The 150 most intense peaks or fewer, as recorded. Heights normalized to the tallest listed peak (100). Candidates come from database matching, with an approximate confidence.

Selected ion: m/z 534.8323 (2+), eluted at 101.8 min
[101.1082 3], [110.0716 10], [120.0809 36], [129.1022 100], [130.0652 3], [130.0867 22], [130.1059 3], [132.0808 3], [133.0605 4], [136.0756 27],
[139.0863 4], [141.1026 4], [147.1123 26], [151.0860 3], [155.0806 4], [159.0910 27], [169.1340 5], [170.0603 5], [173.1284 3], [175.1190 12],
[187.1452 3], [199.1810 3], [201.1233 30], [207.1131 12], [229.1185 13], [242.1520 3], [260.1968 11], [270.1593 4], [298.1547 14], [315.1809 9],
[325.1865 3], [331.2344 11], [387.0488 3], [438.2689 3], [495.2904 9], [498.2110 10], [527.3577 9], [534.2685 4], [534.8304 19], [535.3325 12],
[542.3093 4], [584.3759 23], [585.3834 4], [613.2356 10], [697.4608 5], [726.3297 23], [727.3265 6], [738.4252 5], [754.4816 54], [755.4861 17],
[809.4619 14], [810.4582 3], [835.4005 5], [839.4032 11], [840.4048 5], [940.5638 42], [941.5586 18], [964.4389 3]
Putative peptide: KWGLGPVALK
Assignment confidence: secure, 99%
Elemental formula: C52H85N13O11
Error: +0.8 ppm
Cleavages seen: 8 of 9
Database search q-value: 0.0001
Precursor neutral mass: 1067.650 Da
Order not fixed by the main ion series: P6-V7
Fragment matches: a1 at 101.1082; y1-18 at 129.1022; y1-17 at 130.0867; y1-18 iso1 at 130.1059; y1 at 147.1123; internal GP at 155.0806; immonium W at 159.0910; y2 at 260.1968; b2-17 at 298.1547; b2 at 315.1809; internal GLGP at 325.1865; y3 at 331.2344; y5 at 527.3577; precursor^2 at 534.8304; precursor^2 iso1 at 535.3325; b5 at 542.3093; y6 at 584.3759; y6 iso1 at 585.3834; y7 at 697.4608; b7 at 738.4252; y8 at 754.4816; y8 iso1 at 755.4861; b8 at 809.4619; b8 iso1 at 810.4582; y9 at 940.5638

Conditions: Digested with trypsin. Data acquired on Q Exactive.